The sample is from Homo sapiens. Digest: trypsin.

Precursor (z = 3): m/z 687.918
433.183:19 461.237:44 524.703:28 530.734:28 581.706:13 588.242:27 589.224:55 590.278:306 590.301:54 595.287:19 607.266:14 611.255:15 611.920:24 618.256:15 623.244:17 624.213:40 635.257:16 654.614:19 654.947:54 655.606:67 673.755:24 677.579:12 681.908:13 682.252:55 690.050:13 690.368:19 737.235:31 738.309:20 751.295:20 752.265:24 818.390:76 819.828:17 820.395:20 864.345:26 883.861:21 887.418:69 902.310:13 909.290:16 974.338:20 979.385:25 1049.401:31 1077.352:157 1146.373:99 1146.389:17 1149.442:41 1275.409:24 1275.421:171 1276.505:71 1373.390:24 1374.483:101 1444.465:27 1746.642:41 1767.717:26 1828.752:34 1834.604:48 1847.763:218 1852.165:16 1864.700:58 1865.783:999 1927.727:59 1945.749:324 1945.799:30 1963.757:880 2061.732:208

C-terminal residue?
Lysine, symbol K.

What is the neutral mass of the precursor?
Evaluating 3 × (m/z − 1.00728) gives 2060.732 Da.

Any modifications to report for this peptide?
Yep: phosphorylation on S7 and phosphorylation on S10.

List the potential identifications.
VQEHEDS(ph)GDS(ph)EVENEAK (prob. 99%)

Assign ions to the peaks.
461.237 = y4 | 590.278 = y5 | 818.390 = y7 | 1834.604 = y15 | 738.309 = b6 | 1077.352 = b9 | 1373.390 = b11 | 887.418 = y8-H3PO4 | 909.290 = y15-NH3^2 | 1864.700 = y16-H3PO4 | 864.345 = b8-H3PO4 | 1146.373 = b10-H3PO4 | 1275.421 = b11-H3PO4 | 1374.483 = b12-H3PO4 | 752.265 = b13-H3PO4^2 | 681.908 = prec-H2O^3 | 2061.732 = prec

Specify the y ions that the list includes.
y4, y5, y7 and y15.

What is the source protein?
U3 small nucleolar RNA-associated protein 18 homolog (UTP18, Q9Y5J1), residues 115 to 131.

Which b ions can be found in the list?
b6, b9 and b11.

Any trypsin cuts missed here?
Missed sites: 0.